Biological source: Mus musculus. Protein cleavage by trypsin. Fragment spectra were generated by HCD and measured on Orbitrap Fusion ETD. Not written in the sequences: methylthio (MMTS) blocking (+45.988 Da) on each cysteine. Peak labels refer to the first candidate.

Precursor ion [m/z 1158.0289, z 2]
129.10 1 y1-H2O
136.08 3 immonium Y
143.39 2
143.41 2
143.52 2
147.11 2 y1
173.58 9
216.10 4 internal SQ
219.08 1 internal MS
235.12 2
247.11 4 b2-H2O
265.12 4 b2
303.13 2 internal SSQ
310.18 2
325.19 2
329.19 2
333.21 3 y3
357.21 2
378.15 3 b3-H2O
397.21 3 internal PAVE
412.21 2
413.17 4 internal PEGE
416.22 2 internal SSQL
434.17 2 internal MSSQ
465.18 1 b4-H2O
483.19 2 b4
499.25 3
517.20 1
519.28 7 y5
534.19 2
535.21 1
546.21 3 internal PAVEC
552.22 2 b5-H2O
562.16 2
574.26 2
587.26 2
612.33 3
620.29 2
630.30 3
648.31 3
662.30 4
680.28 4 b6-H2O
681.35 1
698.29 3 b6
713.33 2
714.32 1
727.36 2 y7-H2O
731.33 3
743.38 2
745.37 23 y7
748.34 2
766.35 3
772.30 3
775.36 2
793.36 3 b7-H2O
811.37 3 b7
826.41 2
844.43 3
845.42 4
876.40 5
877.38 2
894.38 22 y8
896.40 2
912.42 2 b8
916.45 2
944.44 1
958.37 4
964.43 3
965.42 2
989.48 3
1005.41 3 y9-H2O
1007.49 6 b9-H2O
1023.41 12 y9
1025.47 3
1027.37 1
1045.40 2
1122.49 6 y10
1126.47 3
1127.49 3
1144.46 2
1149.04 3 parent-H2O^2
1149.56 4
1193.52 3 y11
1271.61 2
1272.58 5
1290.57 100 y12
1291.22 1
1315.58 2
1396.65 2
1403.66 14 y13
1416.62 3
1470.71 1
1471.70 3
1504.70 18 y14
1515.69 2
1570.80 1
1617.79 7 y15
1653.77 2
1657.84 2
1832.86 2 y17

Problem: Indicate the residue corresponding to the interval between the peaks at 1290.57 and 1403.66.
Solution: The gap amounts to 113.09; the matching residue is leucine or isoleucine (L/I) at residue mass 113.08.

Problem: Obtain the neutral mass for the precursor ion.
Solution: 2314.043 Da [(m/z − 1.00728) × 2].

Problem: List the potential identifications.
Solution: YTMSSQLTLPAVECPEGESVK, 99%

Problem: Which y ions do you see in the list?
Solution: y1, y3, y5, y7, y8, y9, y10, y11, y12, y13, y14, y15 and y17.